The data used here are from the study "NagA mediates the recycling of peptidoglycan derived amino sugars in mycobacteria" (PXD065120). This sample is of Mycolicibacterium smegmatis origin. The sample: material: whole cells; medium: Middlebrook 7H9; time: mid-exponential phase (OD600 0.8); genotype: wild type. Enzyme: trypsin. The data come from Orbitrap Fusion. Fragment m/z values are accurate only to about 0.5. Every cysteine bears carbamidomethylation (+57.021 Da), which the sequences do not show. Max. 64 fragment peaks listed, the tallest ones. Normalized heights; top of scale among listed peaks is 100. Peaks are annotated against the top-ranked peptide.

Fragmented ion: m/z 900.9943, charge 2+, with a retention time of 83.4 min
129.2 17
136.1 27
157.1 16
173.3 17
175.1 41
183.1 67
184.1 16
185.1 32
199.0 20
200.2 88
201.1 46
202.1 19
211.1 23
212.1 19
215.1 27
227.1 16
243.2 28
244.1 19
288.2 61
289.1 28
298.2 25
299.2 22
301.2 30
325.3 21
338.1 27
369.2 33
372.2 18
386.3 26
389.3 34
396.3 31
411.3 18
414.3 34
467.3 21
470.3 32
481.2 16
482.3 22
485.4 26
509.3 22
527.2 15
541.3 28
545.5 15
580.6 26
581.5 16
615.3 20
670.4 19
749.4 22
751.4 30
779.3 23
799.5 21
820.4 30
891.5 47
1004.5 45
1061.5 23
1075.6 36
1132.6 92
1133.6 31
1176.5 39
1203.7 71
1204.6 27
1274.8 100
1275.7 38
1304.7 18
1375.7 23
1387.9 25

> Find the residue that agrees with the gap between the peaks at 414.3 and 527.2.
Subtraction gives 112.9, which matches the residue mass of leucine or isoleucine (L/I) (113.1).

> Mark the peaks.
1274.8 (y14), 1132.6 (y12), 1203.7 (y13), 891.5 (y9), 1004.5 (y10), 175.1 (y1), 1275.7 (y14+i), 1075.6 (y11), 389.3 (y3), 414.3 (b5), 1133.6 (y12+i), 396.3 (b5-H2O), 820.4 (y8), 1204.6 (y13+i), 386.3 (a5), 1387.9 (y15), 749.4 (y7), 509.3 (b6-H2O), 325.3 (b4-H2O), 372.2 (y3-NH3), 157.1 (y1-H2O), 527.2 (b6)

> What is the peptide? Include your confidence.
  LGTAAIAAGALAASSADLTR	99%

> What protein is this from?
Tryptophan-rich sensory protein (MSMEG_1131, A0QRI7), residues 105 to 124; number of other genes with the same peptide: 1.

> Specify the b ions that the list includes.
b5 and b6.

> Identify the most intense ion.
The identity of the m/z 1274.8 peak is y14: the last 14 residues (AAGALAASSADLTR), charge 1+.